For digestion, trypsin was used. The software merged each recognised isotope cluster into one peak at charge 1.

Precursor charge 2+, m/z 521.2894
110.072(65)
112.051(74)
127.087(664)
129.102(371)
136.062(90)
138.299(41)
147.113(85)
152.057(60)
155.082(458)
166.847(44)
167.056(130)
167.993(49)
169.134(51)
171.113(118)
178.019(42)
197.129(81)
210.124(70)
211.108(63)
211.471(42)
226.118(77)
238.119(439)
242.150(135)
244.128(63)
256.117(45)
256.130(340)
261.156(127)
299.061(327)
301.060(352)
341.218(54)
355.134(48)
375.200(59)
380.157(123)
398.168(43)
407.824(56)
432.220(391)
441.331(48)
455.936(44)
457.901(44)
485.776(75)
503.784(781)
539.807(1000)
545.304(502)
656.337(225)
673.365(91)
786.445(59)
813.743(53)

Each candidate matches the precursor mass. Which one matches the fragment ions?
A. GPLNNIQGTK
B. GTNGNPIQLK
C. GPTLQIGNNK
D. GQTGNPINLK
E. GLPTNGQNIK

The peptide is GPTLQIGNNK (C). b and y ions matched: 2 for A, 1 for B, 9 for C, 1 for D and 3 for E.

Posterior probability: 99%
Peaks accounted for: 127.087 -> a2, 129.102 -> y1-H2O, 147.113 -> y1, 155.082 -> b2, 171.113 -> internal-IG, 238.119 -> b3-H2O, 242.150 -> internal-LQ, 244.128 -> y2-NH3, 256.130 -> b3, 261.156 -> y2, 375.200 -> y3, 432.220 -> y4, 545.304 -> y5, 656.337 -> y6-NH3, 673.365 -> y6, 786.445 -> y7